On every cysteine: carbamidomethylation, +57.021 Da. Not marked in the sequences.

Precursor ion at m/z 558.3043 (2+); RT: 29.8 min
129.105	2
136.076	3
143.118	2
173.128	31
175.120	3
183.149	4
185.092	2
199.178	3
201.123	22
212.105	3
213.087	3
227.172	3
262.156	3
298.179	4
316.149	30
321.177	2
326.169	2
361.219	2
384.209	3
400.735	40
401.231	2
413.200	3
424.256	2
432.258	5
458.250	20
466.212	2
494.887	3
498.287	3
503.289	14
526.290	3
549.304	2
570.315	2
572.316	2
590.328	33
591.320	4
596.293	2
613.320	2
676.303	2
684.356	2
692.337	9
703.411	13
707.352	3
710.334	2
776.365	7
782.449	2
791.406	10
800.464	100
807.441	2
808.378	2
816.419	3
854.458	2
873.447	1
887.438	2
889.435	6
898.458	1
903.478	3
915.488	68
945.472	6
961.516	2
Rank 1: SLDPLSAAVSR [99%]
Mods: none; Formula: C47H82N14O17; Monoisotopic mass: 1114.5982 Da; Protein: Myosin-11 like (CEY00_Acc25336, A0A2R6PYH8); Residues: 386-396; Organism: Actinidia chinensis; Stretches of unproven order: S1-L2
What each peak is: 175.12 [y1] | 262.16 [y2] | 361.22 [y3] | 432.26 [y4] | 503.29 [y5] | 590.33 [y6] | 703.41 [y7] | 800.46 [y8] | 400.74 [y8++] | 915.49 [y9] | 458.25 [y9++] | 201.12 [b2] | 316.15 [b3] | 413.20 [b4] | 526.29 [b5] | 613.32 [b6] | 684.36 [b7] | 854.46 [b9] | 572.32 [y6-H2O] | 782.45 [y8-H2O] | 898.46 [y9-NH3] | 173.13 [a2] | 549.30 [parent-H2O++] | 185.09 [int. DP-CO] | 213.09 [int. DP] | 326.17 [int. LDP]

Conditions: The material is from Actinidia chinensis. EVs pelleted by ultracentrifugation (100000 g) from germination medium, lysed in RIPA, S-trap trypsin digestion, RP-HPLC (C18 microflow) on TripleTOF 6600+, data-dependent acquisition (Top 30). Experimental condition: material: extracellular vesicles from pollen; treatment: germinated pollen; medium: germination medium (10% sucrose, boric acid, calcium nitrate). Cleaved with trypsin. The measurements were made on TripleTOF 6600.